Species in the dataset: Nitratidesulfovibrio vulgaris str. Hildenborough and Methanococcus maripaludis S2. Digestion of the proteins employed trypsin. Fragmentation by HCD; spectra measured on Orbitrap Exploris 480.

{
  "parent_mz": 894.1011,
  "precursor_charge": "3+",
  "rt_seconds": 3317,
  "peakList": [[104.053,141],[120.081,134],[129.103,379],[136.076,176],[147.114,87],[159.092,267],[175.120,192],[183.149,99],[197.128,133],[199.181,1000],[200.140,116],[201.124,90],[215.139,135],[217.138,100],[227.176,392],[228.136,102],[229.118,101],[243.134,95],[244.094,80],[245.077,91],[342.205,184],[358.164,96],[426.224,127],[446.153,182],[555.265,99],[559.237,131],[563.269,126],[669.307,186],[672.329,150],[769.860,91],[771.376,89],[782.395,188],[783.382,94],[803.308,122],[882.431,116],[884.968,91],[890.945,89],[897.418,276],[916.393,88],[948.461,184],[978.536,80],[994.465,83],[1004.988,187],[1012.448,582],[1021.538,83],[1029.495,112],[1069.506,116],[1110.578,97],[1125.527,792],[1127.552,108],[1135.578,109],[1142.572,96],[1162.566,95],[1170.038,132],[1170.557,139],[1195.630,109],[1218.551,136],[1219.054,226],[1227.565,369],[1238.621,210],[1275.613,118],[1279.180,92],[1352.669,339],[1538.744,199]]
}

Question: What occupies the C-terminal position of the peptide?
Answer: The residue is arginine (R).

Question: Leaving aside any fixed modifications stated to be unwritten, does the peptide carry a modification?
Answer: None to report.

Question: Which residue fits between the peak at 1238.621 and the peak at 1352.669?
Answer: The peaks are 114.048 apart, matching asparagine (N) with residue mass 114.043.

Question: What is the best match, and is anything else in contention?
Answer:
#1 IIDSNEIDELWNILDDLNENHR [99%]

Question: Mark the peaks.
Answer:
  159.092 imm W
  175.120 y1
  199.181 a2
  200.140 internal NI-CO
  201.124 internal ID-CO
  215.139 internal EI-CO
  227.176 b2
  228.136 internal NI
  229.118 internal ID
  243.134 internal EI
  244.094 internal NE
  245.077 internal DE
  342.205 b3
  358.164 internal EID
  426.224 y3
  446.153 internal DSNE
  555.265 y4
  563.269 y9^2+
  669.307 y5
  672.329 b6
  769.860 y12^2+
  782.395 y6
  882.431 b8-H2O
  890.945 y14^2+
  897.418 y7
  948.461 y15^2+
  1004.988 y16^2+
  1012.448 y8
  1069.506 y17^2+
  1125.527 y9
  1142.572 b10
  1170.038 y19^2+
  1218.551 y20-H2O^2+
  1219.054 y20-NH3^2+
  1227.565 y20^2+
  1238.621 y10
  1275.613 y21-NH3^2+
  1352.669 y11
  1538.744 y12

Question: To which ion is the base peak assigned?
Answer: m/z 199.181 is assigned as a2, that is, the first 2 residues (II), charge 1+, minus CO.

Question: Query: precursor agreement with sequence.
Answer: Theory gives m/z 894.0998; the error is then +1.4 ppm.